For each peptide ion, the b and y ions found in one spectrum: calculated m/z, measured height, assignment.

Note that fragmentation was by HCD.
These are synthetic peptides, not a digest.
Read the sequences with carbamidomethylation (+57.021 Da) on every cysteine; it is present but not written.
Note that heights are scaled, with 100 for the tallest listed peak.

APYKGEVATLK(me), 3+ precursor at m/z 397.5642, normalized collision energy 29
{161.128, 28} [y(1)]
{169.097, 13} [b(2)]
{223.652, 1} [y(4)²⁺]
{273.186, 1} [y(5)²⁺]
{274.213, 17} [y(2)]
{375.260, 52} [y(3)]
{430.266, 41} [y(8)²⁺]
{446.297, 68} [y(4)]
{511.798, 41} [y(9)²⁺]
{545.366, 24} [y(5)]
{560.324, 37} [y(10)²⁺]
{646.320, 14} [b(6)]
{674.408, 5} [y(6)]
{731.430, 100} [y(7)]
{745.388, 8} [b(7)]
{859.525, 39} [y(8)]
{1022.588, 10} [y(9)]

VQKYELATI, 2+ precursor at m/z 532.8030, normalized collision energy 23
{132.102, 22} [y(1)]
{228.134, 38} [b(2)]
{233.150, 100} [y(2)]
{304.187, 11} [y(3)]
{356.229, 3} [b(3)]
{416.732, 7} [b(7)²⁺]
{417.271, 3} [y(4)]
{467.256, 43} [b(8)²⁺]
{483.269, 8} [y(8)²⁺]
{519.293, 3} [b(4)]
{648.335, 10} [b(5)]
{709.377, 6} [y(6)]
{761.419, 18} [b(6)]
{832.456, 81} [b(7)]
{837.472, 59} [y(7)]
{933.504, 24} [b(8)]
{965.530, 14} [y(8)]

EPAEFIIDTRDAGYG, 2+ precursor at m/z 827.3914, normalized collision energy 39
{227.103, 4} [b(2)]
{239.103, 5} [y(2)]
{296.124, 1} [y(3)]
{298.140, 19} [b(3)]
{427.182, 6} [b(4)]
{574.251, 3} [b(5)]
{638.289, 6} [y(6)]
{687.335, 1} [b(6)]
{739.337, 100} [y(7)]
{854.364, 19} [y(8)]
{967.448, 25} [y(9)]
{1080.532, 17} [y(10)]
{1227.600, 15} [y(11)]
{1356.643, 5} [y(12)]
{1427.680, 4} [y(13)]